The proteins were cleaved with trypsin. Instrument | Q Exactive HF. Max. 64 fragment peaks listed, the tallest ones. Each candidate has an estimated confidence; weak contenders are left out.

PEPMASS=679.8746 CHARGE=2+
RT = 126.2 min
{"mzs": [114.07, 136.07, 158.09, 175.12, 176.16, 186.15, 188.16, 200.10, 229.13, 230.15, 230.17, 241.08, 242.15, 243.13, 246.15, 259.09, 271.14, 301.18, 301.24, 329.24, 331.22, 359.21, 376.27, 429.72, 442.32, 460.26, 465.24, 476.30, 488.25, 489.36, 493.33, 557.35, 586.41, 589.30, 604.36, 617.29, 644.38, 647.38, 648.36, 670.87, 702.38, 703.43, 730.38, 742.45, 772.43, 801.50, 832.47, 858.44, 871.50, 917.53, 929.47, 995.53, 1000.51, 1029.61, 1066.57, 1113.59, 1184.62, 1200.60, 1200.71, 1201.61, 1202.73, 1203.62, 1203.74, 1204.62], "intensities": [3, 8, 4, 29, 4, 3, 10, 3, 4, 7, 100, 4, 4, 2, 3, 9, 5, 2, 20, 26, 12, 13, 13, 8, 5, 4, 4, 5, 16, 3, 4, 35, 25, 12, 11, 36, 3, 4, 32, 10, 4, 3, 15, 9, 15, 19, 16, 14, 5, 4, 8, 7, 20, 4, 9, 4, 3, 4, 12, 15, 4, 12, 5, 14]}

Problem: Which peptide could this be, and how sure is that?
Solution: {"(+229.16)-EEELQAALAR": "99%"}

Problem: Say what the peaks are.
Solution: 230.17 -> tag ion | 617.29 -> b3+ | 175.12 -> y1+ | 1000.51 -> b7+ | 488.25 -> b2+ | 730.38 -> b4+ | 858.44 -> b5+ | 359.21 -> b1+ | 589.30 -> a3+ | 331.22 -> a1+ | 670.87 -> precursor-H2O++ | 742.45 -> y7+ | 929.47 -> b6+ | 271.14 -> internal-QAA | 871.50 -> y8+ | 460.26 -> a2+ | 702.38 -> a4+ | 158.09 -> y1-NH3+ | 1113.59 -> b8+ | 229.13 -> y2-NH3+ | 1184.62 -> b9+ | 246.15 -> y2+
Likely co-fragmented peptide: (+229.16)-VLDSGAPIK(+229.16) (2+), giving 376.27 -> y1+ | 442.32 -> b2+ | 489.36 -> y2+ | 557.35 -> b3+ | 586.41 -> y3+ | 644.38 -> b4+ | 772.43 -> b6+ | 801.50 -> y6+ | 1029.61 -> y8+